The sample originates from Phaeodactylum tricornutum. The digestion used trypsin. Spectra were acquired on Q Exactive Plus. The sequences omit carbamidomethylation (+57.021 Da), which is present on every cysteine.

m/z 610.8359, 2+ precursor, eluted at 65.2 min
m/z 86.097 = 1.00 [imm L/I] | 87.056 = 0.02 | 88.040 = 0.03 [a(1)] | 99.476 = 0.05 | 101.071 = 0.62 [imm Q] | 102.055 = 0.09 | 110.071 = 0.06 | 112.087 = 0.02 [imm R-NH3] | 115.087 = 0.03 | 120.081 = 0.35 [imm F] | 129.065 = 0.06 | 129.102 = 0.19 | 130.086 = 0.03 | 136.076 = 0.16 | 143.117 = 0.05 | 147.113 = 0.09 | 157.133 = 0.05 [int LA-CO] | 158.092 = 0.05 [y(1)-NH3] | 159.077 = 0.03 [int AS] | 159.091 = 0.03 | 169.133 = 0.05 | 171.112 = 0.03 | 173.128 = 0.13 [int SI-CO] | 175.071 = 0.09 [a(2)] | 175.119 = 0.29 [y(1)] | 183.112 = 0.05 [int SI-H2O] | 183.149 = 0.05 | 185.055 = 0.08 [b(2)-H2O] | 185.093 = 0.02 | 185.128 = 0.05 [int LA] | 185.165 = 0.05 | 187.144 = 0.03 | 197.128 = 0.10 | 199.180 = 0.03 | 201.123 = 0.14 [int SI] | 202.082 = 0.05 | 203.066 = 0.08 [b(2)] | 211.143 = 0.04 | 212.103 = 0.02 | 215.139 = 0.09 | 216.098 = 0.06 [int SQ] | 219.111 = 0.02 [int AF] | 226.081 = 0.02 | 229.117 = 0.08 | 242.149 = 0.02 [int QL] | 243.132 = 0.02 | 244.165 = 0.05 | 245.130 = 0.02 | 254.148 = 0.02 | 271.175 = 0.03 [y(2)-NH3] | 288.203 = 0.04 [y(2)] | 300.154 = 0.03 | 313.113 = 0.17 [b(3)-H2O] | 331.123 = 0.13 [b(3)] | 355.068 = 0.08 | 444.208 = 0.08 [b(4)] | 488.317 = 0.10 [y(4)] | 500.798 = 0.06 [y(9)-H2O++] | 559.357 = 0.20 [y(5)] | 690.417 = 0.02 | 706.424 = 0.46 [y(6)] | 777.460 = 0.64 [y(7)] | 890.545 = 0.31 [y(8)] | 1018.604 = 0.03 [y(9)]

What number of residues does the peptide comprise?
Length: 11 residues.

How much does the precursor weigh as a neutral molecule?
In daltons, 1219.657, from (m/z − 1.00728) × 2.

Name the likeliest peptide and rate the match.
1. DSQLAFASILR, 0.99

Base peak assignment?
Assignment for m/z 86.097: imm L/I, i.e. the immonium ion of leucine or isoleucine.

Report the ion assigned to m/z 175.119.
The peak at m/z 175.119 is the ion y(1), which here means the last residue (R), charge 1+.

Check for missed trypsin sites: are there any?
Missed cleavages: none.